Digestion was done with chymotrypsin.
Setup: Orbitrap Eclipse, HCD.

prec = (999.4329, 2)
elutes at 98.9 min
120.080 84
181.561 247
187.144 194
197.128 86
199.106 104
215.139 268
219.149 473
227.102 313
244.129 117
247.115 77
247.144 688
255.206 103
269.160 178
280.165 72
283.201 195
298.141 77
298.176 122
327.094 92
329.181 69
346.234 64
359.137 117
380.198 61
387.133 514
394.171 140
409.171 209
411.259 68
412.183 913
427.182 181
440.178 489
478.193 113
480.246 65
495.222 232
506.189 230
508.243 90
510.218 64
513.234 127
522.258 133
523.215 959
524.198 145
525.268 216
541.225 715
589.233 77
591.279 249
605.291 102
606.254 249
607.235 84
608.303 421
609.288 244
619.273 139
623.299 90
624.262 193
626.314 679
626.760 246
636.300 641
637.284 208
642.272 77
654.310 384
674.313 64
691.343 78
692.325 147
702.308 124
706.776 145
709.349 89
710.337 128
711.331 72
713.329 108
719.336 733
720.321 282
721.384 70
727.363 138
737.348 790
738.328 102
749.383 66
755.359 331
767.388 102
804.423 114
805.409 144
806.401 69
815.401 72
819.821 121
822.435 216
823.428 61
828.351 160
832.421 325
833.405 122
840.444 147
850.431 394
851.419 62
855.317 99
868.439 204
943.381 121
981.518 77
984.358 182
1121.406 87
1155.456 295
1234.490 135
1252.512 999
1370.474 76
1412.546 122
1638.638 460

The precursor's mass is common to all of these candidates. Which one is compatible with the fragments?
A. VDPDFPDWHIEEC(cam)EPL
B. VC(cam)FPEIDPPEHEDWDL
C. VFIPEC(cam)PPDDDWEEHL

VFIPEC(cam)PPDDDWEEHL, candidate C.

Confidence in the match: 0.99
Annotation:
| m/z | ion |
|---|---|
| 269.160 | y2 |
| 713.329 | y5 |
| 828.351 | y6 |
| 943.381 | y7 |
| 1155.456 | y9 |
| 1252.512 | y10 |
| 626.760 | y10^2 |
| 1412.546 | y11 |
| 706.776 | y11^2 |
| 1638.638 | y13 |
| 819.821 | y13^2 |
| 247.144 | b2 |
| 380.198 | y3-H2O |
| 1234.490 | y10-H2O |
| 219.149 | a2 |
| 387.133 | int(PEC(cam)) |
| 120.080 | immonium F |